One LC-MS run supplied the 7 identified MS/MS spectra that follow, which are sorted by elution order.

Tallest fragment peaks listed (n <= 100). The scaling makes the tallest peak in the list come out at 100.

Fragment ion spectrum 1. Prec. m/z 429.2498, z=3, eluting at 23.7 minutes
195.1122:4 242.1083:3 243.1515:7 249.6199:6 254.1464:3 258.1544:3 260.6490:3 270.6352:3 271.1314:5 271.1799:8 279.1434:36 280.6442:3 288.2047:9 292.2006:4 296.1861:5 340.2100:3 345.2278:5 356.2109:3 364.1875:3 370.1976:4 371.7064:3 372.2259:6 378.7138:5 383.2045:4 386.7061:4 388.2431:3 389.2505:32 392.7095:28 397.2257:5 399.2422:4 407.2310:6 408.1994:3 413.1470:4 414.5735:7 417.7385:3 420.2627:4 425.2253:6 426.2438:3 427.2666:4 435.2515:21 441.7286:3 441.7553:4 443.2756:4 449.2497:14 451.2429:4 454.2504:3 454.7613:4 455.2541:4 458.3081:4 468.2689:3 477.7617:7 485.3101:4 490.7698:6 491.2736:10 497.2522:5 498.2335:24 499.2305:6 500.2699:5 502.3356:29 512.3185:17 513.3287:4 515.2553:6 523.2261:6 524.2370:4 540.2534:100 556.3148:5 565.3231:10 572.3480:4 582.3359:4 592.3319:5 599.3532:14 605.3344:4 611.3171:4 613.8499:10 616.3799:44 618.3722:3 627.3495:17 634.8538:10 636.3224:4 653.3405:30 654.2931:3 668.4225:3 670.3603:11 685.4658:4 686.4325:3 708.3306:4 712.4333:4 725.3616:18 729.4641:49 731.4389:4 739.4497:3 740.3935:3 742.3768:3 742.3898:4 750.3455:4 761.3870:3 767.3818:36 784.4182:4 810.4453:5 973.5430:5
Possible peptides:
1. RREDLNITLR [99%]
Theoretical neutral mass: 1284.7262 Da
Cleavages seen: 8 of 9
Marked peaks: 540.2534: b4-NH3+; 729.4641: y6+; 616.3799: y5+; 767.3818: b6-NH3+; 279.1434: b4++; 389.2505: y3+; 653.3405: b5-NH3+; 502.3356: y4+; 392.7095: b6++; 599.3532: y5-NH3+; 449.2497: b7++; 670.3603: b5+; 565.3231: y9++; 288.2047: y2+; 271.1799: y2-NH3+; 425.2253: b3-NH3+; 372.2259: y3-NH3+; 490.7698: b8-H2O++; 556.3148: b9++; 296.1861: b2-NH3+; 973.5430: y8+; 712.4333: y6-NH3+; 485.3101: y4-NH3+; 784.4182: b6+; 270.6352: b4-NH3++

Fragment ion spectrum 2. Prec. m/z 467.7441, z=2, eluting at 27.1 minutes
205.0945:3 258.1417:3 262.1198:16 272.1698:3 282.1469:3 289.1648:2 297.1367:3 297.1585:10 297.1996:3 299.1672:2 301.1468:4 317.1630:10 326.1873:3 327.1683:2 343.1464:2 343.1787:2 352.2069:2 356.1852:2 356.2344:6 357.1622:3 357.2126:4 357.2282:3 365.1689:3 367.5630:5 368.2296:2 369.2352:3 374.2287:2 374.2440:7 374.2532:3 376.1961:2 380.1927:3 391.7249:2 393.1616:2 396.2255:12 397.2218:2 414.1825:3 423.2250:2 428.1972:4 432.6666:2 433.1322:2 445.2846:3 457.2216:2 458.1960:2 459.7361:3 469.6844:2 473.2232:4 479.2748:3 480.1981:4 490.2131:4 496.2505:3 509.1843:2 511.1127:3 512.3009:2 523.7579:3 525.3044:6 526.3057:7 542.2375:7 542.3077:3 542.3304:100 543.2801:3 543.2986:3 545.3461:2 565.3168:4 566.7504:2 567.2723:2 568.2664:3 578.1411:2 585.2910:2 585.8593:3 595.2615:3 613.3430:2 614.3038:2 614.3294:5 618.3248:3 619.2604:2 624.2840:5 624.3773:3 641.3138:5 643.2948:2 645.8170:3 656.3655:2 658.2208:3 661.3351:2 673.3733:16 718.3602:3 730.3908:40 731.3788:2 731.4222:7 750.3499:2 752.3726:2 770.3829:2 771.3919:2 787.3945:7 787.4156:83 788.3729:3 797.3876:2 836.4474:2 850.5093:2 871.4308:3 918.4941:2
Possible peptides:
1. FGGMPAQVK [99%]
Theoretical neutral mass: 933.4742 Da
Cleavages seen: 7 of 8
Marked peaks: 542.3304: y5+; 787.4156: y8+; 730.3908: y7+; 262.1198: b3+; 673.3733: y6+; 396.2255: int PAQV; 297.1585: int PAQ; 374.2440: y3+; 525.3044: y5-NH3+; 357.2126: y3-NH3+; 490.2131: b5+; 428.1972: int MPAQ; 788.3729: b8+; 205.0945: b2+; 357.1622: int GMPA; 445.2846: y4+; 770.3829: y8-NH3+; 343.1464: int GGMP; 393.1616: b4+

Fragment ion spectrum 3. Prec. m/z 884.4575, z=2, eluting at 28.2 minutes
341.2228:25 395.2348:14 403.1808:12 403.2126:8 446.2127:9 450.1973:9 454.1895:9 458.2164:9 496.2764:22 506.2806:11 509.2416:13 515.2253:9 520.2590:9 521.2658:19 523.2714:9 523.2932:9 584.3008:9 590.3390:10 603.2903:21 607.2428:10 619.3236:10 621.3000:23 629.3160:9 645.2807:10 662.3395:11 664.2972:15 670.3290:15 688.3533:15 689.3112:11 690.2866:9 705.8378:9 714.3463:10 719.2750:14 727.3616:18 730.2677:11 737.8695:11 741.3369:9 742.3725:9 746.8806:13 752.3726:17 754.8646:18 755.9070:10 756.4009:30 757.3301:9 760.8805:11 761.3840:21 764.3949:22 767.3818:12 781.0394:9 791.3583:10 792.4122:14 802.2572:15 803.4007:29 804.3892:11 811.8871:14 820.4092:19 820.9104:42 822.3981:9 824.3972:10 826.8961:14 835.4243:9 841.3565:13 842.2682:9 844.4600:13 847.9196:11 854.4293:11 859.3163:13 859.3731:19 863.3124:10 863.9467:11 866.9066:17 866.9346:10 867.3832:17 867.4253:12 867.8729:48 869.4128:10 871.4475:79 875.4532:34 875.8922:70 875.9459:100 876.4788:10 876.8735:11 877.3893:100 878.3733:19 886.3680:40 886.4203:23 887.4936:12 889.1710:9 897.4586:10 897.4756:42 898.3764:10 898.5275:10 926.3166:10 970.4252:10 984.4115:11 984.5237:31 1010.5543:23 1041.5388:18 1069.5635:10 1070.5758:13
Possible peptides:
1. KNNYTHILGGSSTFTK [99%]
Theoretical neutral mass: 1766.8951 Da
Cleavages seen: 11 of 15
Marked peaks: 875.9459: precursor-NH3++; 871.4475: b7+; 897.4756: y9+; 875.4532: precursor-H2O++; 984.5237: b8+; 621.3000: b5+; 1010.5543: y10+; 496.2764: y4+; 603.2903: b5-H2O+; 820.4092: y15++; 1041.5388: b9+; 727.3616: y7+; 754.8646: y14-NH3++; 752.3726: b14-NH3++; 670.3290: y6+; 395.2348: y3+; 811.8871: y15-NH3++; 760.8805: b14++; 854.4293: b7-NH3+; 520.2590: b4+; 584.3008: b11-H2O++; 741.3369: b6-NH3+

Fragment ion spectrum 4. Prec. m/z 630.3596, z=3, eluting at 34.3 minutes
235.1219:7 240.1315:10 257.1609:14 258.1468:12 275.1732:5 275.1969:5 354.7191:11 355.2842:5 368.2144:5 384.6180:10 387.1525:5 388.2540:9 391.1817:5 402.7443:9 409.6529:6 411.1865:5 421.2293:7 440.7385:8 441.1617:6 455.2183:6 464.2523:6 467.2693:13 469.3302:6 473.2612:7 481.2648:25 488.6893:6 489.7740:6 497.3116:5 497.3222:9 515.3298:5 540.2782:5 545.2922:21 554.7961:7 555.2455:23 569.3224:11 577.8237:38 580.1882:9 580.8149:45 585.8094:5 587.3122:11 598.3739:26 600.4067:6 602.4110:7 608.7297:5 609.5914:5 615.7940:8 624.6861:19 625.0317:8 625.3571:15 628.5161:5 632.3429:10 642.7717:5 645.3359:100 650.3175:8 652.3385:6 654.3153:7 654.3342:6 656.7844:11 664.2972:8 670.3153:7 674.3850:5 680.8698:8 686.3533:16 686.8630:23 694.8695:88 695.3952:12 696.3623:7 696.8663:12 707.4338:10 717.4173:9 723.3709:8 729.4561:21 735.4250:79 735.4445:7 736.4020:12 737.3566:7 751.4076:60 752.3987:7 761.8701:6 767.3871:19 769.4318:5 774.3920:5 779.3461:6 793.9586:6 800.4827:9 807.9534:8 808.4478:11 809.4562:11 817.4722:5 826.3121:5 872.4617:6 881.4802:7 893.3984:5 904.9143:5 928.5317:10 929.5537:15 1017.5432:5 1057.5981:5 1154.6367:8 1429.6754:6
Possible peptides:
1. RLINTHPEQAEVIIQK [99%]
Theoretical neutral mass: 1888.0530 Da
Cleavages seen: 11 of 15
Marked peaks: 645.3359: b11++; 694.8695: b12++; 735.4250: b6+; 751.4076: b13++; 580.8149: b10++; 577.8237: y10++; 598.3739: b5+; 481.2648: b8++; 729.4561: y6+; 545.2922: b9++; 624.6861: precursor-NH3+++; 686.3533: b12-NH3++; 257.1609: y2-H2O+; 258.1468: y2-NH3+; 696.8663: y12++; 569.3224: y10-NH3++; 808.4478: b14++ M+1; 707.4338: a6+; 928.5317: y8+; 497.3222: b4+; 388.2540: y3+; 717.4173: b6-H2O+; 800.4827: y7+; 1154.6367: y10+; 807.9534: b14++; 600.4067: y5+; 275.1732: y2+; 355.2842: a3+; 1057.5981: y9+; 368.2144: b6++

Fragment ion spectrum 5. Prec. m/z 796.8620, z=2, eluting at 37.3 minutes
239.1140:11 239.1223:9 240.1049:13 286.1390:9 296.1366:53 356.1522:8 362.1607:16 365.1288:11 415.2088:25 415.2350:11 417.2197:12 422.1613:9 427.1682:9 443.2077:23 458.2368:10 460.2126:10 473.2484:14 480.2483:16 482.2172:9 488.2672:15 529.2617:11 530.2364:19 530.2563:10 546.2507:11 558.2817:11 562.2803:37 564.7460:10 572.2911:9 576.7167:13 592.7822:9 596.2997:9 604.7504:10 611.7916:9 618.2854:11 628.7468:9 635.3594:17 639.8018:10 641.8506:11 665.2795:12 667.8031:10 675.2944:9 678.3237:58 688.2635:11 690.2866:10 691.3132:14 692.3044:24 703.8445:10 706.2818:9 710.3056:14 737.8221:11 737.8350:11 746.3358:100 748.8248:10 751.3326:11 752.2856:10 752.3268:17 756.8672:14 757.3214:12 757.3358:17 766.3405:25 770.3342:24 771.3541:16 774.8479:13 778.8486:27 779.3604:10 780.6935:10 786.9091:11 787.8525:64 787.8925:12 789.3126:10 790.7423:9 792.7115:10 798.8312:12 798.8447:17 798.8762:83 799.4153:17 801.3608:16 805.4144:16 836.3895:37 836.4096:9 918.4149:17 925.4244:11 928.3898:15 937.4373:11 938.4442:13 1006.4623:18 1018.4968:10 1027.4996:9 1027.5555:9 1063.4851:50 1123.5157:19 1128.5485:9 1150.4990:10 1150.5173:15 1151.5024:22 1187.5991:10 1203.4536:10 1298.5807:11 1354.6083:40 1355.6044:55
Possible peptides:
1. THGFSGSDLENLC(+57.02)R [99%]
Theoretical neutral mass: 1591.7049 Da
Cleavages seen: 9 of 13
Marked peaks: 746.3358: y13++; 787.8525: precursor-H2O++; 1355.6044: y12+ M+1; 296.1366: b3+; 1063.4851: y9+; 1354.6083: y12+; 562.2803: y4+; 415.2088: a4+; 443.2077: b4+; 530.2364: b5+; 1006.4623: y8+; 1150.5173: y10+; 691.3132: y5+; 239.1140: b2+; 737.8221: y13-NH3++; 789.3126: b8+

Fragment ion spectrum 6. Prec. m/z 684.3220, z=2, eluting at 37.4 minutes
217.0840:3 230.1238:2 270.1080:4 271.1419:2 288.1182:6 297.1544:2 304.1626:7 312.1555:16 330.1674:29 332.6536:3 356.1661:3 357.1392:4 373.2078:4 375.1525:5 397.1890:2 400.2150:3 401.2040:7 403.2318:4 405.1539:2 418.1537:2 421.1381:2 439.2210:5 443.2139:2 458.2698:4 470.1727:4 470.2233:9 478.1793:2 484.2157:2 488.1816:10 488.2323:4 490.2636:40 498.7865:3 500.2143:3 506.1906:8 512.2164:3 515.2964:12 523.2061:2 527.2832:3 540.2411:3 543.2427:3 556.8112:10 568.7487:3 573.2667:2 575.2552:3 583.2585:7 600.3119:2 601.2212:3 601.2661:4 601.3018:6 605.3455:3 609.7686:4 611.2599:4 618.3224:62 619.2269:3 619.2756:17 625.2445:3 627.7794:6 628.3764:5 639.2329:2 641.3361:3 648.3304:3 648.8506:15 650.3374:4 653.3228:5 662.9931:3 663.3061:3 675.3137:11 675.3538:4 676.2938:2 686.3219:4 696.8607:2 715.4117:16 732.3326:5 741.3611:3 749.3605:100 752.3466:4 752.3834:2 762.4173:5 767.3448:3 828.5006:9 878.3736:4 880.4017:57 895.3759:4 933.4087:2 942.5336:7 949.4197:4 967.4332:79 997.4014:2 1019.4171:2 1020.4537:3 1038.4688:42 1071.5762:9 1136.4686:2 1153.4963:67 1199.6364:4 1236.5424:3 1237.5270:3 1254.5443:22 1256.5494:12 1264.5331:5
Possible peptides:
1. ITDASMMQSVER [99%]
Theoretical neutral mass: 1366.6221 Da
Cleavages seen: 10 of 11
Marked peaks: 749.3605: y6+; 967.4332: y8+; 1153.4963: y10+; 618.3224: y5+; 880.4017: y7+; 1038.4688: y9+; 490.2636: y4+; 330.1674: b3+; 1254.5443: y11+; 619.2756: b6+; 312.1555: b3-H2O+; 675.3137: precursor-H2O++; 470.2233: b5-H2O+; 401.2040: b4+; 304.1626: y2+; 601.3018: y5-NH3+; 627.7794: y11++; 288.1182: int TDA; 375.1525: int TDAS; 732.3326: y6-NH3+; 373.2078: a4+; 949.4197: y8-H2O+; 403.2318: y3+; 488.2323: b5+; 601.2661: b6-H2O+; 270.1080: int TDA-H2O; 878.3736: b8+; 1020.4537: y9-H2O+; 217.0840: int TD; 1236.5424: y11-H2O+; 1237.5270: y11-NH3+; 484.2157: y8++; 478.1793: int SMMQ; 600.3119: y5-H2O+; 1136.4686: y10-NH3+

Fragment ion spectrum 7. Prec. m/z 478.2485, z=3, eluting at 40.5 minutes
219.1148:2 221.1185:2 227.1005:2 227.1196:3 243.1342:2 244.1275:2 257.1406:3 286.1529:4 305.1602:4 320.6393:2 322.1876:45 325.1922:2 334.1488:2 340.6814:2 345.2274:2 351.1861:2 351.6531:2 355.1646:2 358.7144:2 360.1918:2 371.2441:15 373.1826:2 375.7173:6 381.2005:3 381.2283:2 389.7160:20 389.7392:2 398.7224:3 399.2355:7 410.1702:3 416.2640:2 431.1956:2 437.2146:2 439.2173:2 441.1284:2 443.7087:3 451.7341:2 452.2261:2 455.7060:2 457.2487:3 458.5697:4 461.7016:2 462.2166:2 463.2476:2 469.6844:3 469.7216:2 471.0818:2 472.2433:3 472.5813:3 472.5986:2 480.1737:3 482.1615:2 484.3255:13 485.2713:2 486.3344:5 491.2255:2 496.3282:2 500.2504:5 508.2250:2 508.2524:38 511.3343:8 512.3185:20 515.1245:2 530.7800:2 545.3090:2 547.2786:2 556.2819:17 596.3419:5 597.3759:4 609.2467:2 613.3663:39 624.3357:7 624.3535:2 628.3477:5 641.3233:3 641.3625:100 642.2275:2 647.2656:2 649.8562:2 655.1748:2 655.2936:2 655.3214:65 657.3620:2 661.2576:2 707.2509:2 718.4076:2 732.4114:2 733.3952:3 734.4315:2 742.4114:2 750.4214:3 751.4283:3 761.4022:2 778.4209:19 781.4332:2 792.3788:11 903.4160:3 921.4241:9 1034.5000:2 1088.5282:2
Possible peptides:
1. REIIEHFADFR [99%]
Theoretical neutral mass: 1431.7259 Da
Cleavages seen: 8 of 10
Marked peaks: 641.3625: b5+; 655.3214: y5+; 322.1876: y2+; 613.3663: a5+; 508.2524: y4+; 512.3185: b4+; 389.7160: b6++; 778.4209: b6+; 556.2819: b9++; 371.2441: a3+; 484.3255: a4+; 792.3788: y6+; 921.4241: y7+; 399.2355: b3+; 624.3357: b5-NH3+; 286.1529: b2+; 305.1602: y2-NH3+; 381.2005: b6-NH3++; 472.5813: precursor-H2O+++ M+1; 750.4214: a6+; 472.2433: precursor-H2O+++; 903.4160: y7-H2O+; 491.2255: y4-NH3+; 761.4022: b6-NH3+; 1034.5000: y8+; 381.2283: b3-H2O+; 463.2476: b7++; 437.2146: y3+; 547.2786: b9-H2O++; 243.1342: int EI; 219.1148: int FA

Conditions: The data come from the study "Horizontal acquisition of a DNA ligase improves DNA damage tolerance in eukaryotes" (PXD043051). Taxon: Adineta vaga. The sample: material: whole animal soluble protein extract. Digestion was done with trypsin. The experiment used timsTOF Pro as its mass spectrometer.